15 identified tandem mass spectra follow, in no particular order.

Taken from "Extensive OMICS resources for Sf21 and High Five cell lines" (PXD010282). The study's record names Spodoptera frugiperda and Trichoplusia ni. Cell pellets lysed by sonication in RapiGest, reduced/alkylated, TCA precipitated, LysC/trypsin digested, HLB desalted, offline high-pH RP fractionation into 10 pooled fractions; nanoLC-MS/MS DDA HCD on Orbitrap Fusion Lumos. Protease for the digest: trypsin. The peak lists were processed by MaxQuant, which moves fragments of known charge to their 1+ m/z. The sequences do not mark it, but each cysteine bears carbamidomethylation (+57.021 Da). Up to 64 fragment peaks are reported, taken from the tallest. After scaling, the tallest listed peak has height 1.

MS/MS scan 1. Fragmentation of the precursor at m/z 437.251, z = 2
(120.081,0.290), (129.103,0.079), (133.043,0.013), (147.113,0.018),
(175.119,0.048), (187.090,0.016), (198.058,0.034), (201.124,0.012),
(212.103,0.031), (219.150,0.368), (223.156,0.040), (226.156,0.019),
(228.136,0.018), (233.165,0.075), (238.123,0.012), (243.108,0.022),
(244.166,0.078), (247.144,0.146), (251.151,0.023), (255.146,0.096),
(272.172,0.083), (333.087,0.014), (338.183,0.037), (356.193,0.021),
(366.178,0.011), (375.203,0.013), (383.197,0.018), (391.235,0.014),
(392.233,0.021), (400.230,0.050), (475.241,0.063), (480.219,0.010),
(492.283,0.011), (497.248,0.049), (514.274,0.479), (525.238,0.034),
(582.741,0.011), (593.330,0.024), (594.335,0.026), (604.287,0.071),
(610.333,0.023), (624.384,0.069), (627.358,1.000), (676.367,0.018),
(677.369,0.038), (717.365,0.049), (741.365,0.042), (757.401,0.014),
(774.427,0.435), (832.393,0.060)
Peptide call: VFINQPR
Confidence: 0.99
Matched intensity: 74%; Bond coverage: 6 of 6
Peak labels:
627.36  y5
514.27  y4
774.43  y6
219.15  a2
120.08  Imm-F
247.14  b2
255.15  y2-17
272.17  y2
400.23  y3
497.25  y4-17
175.12  y1
610.33  y5-17
243.11  internal-NQ
356.19  internal-INQ
228.14  internal-IN
757.40  y6-17
375.20  internal-FIN

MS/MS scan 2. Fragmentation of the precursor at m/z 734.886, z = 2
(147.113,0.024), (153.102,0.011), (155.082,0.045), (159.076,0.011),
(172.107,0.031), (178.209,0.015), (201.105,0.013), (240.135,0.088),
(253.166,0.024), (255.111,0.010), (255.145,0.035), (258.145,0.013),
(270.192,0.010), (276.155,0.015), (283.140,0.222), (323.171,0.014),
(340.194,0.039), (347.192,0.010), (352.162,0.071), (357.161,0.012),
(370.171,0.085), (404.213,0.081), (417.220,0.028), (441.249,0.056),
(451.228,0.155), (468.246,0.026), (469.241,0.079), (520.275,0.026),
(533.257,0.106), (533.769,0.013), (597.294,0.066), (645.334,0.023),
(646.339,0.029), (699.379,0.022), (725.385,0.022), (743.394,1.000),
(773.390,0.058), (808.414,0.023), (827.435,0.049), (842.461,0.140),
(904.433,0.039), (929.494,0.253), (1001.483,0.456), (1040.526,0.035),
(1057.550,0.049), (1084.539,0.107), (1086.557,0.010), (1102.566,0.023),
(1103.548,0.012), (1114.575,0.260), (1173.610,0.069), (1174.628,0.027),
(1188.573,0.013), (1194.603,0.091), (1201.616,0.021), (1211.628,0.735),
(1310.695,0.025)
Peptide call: ASVPGQSVPIEGAEK
Confidence: 0.99
Matched intensity: 69%; Bond coverage: 13 of 14
Peak labels:
743.39  y7
1211.63  y12
1114.58  y11
929.49  y9
283.14  internal-PGQ
842.46  y8
533.26  y5
1194.60  y12-17
240.14  b3-18
370.17  internal-PGQS
404.21  y4
469.24  internal-PGQSV
1057.55  y10
155.08  internal-PG
1040.53  y10-17
646.34  y6
468.25  internal-PIEGA
520.28  y10-18(2+)
1310.70  y13
147.11  y1
725.39  y7-18
276.16  y2
258.15  b3
159.08  b2
347.19  y3

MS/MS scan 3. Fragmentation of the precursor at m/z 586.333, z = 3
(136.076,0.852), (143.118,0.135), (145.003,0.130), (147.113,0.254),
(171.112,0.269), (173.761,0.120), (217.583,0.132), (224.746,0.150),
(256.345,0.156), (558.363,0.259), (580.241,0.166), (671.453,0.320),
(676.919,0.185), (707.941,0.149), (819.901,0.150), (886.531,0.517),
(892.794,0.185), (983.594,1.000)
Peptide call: VALEPTYPSQLAQLVK
Confidence: 0.90
Matched intensity: 70%; Bond coverage: 6 of 15
Peak labels:
983.59  y9
136.08  Imm-Y
886.53  y8
671.45  y6
171.11  b2
558.36  y5
147.11  y1
143.12  a2

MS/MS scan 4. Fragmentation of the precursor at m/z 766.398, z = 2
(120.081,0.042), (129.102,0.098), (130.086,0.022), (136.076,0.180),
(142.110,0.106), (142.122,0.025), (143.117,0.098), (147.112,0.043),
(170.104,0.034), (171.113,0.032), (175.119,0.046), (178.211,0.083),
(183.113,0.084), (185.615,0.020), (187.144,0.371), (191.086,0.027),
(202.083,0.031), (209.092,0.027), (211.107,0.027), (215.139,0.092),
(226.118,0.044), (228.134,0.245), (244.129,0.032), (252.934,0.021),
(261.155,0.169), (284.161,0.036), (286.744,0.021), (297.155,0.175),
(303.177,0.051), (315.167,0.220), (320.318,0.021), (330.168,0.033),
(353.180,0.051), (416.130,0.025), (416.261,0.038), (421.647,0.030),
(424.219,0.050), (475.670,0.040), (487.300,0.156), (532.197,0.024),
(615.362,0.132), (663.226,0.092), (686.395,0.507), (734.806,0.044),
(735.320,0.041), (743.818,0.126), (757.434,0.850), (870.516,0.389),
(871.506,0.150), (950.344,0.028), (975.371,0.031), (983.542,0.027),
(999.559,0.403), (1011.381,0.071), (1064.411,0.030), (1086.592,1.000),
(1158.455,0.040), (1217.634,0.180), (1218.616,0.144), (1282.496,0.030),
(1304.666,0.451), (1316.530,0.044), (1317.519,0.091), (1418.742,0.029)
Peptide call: LNSMSELAAQALQR
Confidence: 0.99
Matched intensity: 62%; Bond coverage: 12 of 13
Peak labels:
1086.59  y10
757.43  y7
686.40  y6
1304.67  y12
999.56  y9
870.52  y8
228.13  b2
315.17  b3
1217.63  y11
297.16  b3-18
487.30  y4
615.36  y5
303.18  y2
175.12  y1
416.26  y3
330.17  internal-SEL
202.08  internal-NS
211.11  b2-17

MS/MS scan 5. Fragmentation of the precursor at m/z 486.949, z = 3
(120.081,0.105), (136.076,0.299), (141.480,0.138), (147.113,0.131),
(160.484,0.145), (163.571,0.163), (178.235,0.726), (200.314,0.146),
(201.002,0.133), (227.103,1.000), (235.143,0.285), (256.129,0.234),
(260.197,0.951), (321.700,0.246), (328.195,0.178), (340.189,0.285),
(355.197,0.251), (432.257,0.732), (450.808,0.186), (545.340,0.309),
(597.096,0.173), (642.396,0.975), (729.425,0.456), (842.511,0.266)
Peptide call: YVPSAVLSPLSGLR
Confidence: 0.90
Matched intensity: 50%; Bond coverage: 5 of 13
Peak labels:
642.40  y6
432.26  y4
729.43  y7
545.34  y5
136.08  Imm-Y
235.14  a2
842.51  y8
355.20  internal-VPSA
321.70  y6(2+)
256.13  internal-PSA
328.20  y3-17

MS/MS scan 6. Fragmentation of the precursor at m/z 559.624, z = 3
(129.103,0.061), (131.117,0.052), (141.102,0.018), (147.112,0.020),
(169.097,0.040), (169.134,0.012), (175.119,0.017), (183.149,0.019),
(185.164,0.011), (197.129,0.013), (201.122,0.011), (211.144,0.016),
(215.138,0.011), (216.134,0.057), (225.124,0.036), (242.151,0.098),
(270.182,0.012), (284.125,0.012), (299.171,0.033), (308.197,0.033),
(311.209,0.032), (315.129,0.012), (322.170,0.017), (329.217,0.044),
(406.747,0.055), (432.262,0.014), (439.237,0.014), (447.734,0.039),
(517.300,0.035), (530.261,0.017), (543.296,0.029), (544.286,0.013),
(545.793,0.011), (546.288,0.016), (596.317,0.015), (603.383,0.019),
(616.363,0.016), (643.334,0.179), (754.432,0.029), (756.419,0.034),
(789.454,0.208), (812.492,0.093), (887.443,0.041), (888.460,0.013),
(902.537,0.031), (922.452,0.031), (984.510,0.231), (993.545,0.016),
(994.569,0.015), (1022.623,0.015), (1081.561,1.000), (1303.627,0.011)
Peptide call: LQGEPAPPMLPHYAR
Confidence: 0.99
Matched intensity: 61%; Bond coverage: 8 of 14
Peak labels:
1081.56  y9
984.51  y8
643.33  y5
242.15  b2
169.10  internal-PA
225.12  b2-17
756.42  y6
299.17  b3
183.15  internal-LP-28
141.10  internal-PA-28
322.17  y5(2+)
175.12  y1
546.29  y4
211.14  internal-LP
439.24  internal-PPML
315.13  internal-QGE
284.13  internal-GEP

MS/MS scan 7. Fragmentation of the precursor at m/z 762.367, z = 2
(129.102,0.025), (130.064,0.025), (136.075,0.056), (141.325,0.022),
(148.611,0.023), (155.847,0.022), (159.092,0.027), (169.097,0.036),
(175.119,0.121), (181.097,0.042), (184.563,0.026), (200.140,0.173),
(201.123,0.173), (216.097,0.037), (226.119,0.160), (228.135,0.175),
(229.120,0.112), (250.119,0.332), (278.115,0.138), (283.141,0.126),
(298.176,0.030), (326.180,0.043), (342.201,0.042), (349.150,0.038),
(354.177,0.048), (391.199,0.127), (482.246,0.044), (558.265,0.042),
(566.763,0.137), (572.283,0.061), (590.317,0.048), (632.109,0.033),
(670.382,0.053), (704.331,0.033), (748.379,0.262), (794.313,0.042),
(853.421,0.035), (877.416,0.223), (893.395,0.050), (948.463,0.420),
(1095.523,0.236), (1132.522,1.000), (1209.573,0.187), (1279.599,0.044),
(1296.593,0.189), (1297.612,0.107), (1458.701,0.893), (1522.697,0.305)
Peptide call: NLSNFAESAMAVNR
Confidence: 0.99
Matched intensity: 33%; Bond coverage: 8 of 13
Peak labels:
948.46  y9
748.38  y7
1095.52  y10
877.42  y8
1296.59  y12
1209.57  y11
228.14  b2
200.14  a2
175.12  y1
590.32  y5
1279.60  y12-17
558.27  b5-18
349.15  internal-SNF

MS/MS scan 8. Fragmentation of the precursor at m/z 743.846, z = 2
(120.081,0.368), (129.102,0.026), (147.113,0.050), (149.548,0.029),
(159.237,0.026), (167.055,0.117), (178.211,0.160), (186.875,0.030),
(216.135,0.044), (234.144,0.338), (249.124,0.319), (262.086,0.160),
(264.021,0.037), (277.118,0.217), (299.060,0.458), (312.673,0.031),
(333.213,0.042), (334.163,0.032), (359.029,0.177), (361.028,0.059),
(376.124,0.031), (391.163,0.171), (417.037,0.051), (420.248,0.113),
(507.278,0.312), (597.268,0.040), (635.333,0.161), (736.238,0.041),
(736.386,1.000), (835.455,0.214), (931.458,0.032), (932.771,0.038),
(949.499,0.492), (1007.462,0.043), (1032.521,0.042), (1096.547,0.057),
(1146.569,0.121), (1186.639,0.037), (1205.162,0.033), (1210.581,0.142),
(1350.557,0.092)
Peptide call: FENM(+15.99)NVTQSSVSK
Confidence: 0.99
Matched intensity: 71%; Bond coverage: 11 of 12
Peak labels:
736.39  y7
949.50  y9
120.08  Imm-F
234.14  y2
249.12  a2
507.28  y5
277.12  b2
835.46  y8
391.16  b3
635.33  y6
262.09  internal-NM(+15.99)
1210.58  y11
420.25  y4
1096.55  y10
147.11  y1
216.14  y2-18
333.21  y3
597.27  y11-17(2+)
129.10  y1-18

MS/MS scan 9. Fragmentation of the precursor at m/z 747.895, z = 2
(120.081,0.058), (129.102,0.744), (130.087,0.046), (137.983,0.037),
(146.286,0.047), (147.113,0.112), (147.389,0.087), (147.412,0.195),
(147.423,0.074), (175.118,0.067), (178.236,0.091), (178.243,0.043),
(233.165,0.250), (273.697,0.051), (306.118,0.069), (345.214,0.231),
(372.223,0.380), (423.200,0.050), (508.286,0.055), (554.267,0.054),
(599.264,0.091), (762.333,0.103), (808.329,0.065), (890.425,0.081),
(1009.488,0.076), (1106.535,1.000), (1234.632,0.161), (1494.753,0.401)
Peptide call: FIKPGDESLYPTK
Confidence: 0.99
Matched intensity: 67%; Bond coverage: 5 of 12
Peak labels:
1106.54  y10
129.10  y1-18
372.22  b3-17
233.17  a2
345.21  y3
1234.63  y11
147.11  y1
599.26  internal-PGDESL
1009.49  y9
120.08  Imm-F
130.09  y1-17

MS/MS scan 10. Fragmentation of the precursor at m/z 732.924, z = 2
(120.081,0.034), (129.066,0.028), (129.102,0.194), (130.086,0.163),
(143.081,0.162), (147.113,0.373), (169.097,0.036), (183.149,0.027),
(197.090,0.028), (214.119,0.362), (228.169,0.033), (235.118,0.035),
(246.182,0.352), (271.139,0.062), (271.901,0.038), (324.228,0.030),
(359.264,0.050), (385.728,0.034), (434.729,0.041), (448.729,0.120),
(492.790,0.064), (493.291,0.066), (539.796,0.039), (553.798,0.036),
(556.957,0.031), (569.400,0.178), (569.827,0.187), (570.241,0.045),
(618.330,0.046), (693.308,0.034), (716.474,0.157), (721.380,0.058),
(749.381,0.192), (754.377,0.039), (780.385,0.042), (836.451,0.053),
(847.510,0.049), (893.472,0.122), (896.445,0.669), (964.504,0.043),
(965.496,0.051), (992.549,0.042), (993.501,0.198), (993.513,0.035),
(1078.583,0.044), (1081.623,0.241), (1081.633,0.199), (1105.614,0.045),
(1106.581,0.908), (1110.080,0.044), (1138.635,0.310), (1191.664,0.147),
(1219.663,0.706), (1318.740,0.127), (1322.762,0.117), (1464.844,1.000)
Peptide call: AAALGPHMFPLLVK
Confidence: 0.99
Matched intensity: 87%; Bond coverage: 12 of 13
Peak labels:
1464.84  p
1106.58  b11
1219.66  b12
896.45  b9
147.11  y1
214.12  b3
246.18  y2
1138.64  y10
1081.62  y9
993.50  b10
129.10  y1-18
749.38  b8
569.83  y10(2+)
569.40  y5
130.09  y1-17
143.08  b2
716.47  y6
1191.66  a12
1318.74  b13
448.73  b9(2+)
1322.76  y12
493.29  y8(2+) M+1
492.79  y8(2+)
721.38  a8
965.50  a10
359.26  y3
847.51  y7
618.33  b7
1078.58  a11
553.80  b11(2+)
235.12  internal-PH
120.08  Imm-F
228.17  y2-18
324.23  internal-PLL

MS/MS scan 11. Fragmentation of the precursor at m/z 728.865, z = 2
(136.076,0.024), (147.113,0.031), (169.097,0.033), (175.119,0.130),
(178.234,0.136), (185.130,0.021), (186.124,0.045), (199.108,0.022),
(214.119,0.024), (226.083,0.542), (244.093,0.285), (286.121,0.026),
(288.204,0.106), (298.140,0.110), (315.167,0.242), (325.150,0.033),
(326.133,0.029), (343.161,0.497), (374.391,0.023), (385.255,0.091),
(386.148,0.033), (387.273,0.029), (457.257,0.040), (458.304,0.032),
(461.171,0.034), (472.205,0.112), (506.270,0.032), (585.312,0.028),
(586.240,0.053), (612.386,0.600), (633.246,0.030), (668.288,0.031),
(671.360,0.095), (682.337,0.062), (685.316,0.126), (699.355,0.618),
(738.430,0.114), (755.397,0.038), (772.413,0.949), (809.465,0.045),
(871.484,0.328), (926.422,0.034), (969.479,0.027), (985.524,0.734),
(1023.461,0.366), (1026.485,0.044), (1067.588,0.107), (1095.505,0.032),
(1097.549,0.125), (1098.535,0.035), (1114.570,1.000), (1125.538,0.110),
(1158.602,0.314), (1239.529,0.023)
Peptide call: (+42.01)-SNVENVCPQVLR
Confidence: 0.99
Matched intensity: 68%; Bond coverage: 9 of 11
Peak labels:
1114.57  y9
772.41  y6
985.52  y8
612.39  y5
226.08  b2-18
343.16  b3
871.48  y7
244.09  b2
315.17  a3
175.12  y1
685.32  b6
1097.55  y9-17
472.21  b4
288.20  y2
186.12  internal-NV-28
386.15  internal-CPQ
325.15  b3-18
668.29  b6-17
326.13  b3-17
387.27  y3
214.12  internal-NV

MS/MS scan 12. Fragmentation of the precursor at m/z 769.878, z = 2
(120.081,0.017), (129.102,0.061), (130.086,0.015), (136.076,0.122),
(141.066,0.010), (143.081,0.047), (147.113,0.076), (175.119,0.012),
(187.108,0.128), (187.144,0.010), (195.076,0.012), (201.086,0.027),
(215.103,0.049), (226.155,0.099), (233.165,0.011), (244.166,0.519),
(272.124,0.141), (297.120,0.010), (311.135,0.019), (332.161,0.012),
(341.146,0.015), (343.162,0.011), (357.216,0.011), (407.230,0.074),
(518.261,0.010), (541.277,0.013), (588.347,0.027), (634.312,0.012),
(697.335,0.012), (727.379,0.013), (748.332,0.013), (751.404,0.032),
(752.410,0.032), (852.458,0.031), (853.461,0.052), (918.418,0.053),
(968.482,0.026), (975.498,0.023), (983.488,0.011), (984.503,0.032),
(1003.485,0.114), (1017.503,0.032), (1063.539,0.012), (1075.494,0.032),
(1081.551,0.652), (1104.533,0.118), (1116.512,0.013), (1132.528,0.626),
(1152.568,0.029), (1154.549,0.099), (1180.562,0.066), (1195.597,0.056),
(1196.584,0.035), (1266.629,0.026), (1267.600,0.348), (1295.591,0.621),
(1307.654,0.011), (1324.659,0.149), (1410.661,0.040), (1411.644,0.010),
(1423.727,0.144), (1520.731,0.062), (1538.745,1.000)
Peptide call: DVGLADRFEEYPK
Confidence: 0.99
Matched intensity: 74%; Bond coverage: 10 of 12
Peak labels:
1538.75  p
1132.53  b10
1295.59  b11
244.17  y2
1267.60  a11
1324.66  y11
1423.73  y12
272.12  b3
187.11  a2
136.08  Imm-Y
1104.53  a10
1003.49  b9
226.16  y2-18
1154.55  y9
147.11  y1
407.23  y3
129.10  y1-18
215.10  b2
968.48  y7
120.08  Imm-F
130.09  y1-17
727.38  b7
518.26  y4-18

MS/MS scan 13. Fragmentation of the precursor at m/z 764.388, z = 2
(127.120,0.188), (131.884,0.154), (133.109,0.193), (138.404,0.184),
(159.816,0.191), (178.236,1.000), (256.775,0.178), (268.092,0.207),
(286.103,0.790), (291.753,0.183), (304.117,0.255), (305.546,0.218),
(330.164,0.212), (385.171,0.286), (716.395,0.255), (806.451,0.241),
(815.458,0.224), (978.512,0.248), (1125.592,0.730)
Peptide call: DSTVFYVDNLVQK
Confidence: 0.90
Matched intensity: 47%; Bond coverage: 5 of 12
Peak labels:
286.10  b3-18
1125.59  y9
385.17  b4-18
716.40  y6
304.12  b3
978.51  y8
815.46  y7

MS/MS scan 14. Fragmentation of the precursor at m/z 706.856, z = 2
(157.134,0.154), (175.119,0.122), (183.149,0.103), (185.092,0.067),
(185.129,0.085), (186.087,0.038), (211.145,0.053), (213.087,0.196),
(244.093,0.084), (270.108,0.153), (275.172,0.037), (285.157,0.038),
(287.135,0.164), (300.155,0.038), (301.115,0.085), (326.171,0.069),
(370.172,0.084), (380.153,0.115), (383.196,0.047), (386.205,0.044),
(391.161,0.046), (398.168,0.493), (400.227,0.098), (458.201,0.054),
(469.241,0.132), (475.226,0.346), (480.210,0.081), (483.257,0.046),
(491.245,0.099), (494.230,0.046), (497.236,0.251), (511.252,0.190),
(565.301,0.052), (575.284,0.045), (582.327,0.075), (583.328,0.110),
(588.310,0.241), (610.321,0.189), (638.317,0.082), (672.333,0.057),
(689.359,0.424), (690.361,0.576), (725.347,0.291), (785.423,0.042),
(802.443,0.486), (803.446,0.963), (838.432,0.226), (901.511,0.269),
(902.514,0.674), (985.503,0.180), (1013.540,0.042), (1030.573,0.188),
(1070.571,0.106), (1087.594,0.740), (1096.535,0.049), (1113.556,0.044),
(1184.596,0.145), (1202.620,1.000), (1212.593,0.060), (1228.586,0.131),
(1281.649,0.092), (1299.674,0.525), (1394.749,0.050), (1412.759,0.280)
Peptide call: ALDQFISFSEQK
Confidence: 0.90
Matched intensity: 12%; Bond coverage: 8 of 11
Peak labels:
725.35  y6
838.43  y7
985.50  y8
157.13  a2
1228.59  y10
491.25  y4
185.13  b2
638.32  y5
1096.54  y9-17
575.28  b5
386.21  y3-18
1113.56  y9
300.16  b3
275.17  y2

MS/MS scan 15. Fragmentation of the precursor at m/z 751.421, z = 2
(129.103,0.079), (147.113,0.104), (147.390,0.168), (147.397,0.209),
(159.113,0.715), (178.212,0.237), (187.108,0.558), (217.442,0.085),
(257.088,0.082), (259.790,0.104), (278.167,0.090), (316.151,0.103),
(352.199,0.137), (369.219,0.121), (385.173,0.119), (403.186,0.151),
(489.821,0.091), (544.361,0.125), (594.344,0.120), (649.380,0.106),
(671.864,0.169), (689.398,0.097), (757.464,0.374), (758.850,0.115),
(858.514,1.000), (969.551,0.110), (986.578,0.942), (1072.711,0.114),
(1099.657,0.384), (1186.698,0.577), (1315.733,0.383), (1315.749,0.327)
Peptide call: SVESLQTNVQRLK
Confidence: 0.99
Matched intensity: 71%; Bond coverage: 8 of 12
Peak labels:
858.51  y7
986.58  y8
159.11  a2
1186.70  y10
187.11  b2
1099.66  y9
1315.73  y11
757.46  y6
403.19  b4
544.36  y4
385.17  b4-18
969.55  y8-17
147.11  y1
316.15  b3
129.10  y1-18